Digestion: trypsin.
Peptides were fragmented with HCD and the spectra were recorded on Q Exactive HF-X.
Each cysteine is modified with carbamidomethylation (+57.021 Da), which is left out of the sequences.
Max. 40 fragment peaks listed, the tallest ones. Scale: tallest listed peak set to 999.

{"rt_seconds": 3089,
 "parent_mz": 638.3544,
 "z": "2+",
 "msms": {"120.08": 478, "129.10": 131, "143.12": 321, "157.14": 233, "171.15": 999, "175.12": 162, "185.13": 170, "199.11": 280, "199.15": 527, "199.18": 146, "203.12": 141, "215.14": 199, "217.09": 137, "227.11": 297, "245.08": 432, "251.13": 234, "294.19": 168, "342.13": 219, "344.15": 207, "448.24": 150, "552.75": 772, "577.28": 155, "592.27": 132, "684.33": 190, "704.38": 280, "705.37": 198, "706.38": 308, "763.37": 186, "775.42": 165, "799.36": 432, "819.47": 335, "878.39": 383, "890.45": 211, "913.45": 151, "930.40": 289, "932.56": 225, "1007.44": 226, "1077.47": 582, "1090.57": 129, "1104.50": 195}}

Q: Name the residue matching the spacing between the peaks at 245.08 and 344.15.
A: Subtraction gives 99.07, which matches the residue mass of valine (V) (99.07).

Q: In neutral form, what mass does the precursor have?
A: Using (m/z − 1.00728) × 2, the mass is 1274.694 Da.

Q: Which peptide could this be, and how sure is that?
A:
* N(+0.98)EVLLTDTTLR: 0.98

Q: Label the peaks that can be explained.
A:
| m/z | ion |
|---|---|
| 175.12 | y1 |
| 217.09 | a2 |
| 245.08 | b2 |
| 344.15 | b3 |
| 706.38 | y6 |
| 819.47 | y7 |
| 932.56 | y8 |

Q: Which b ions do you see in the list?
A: b2 and b3.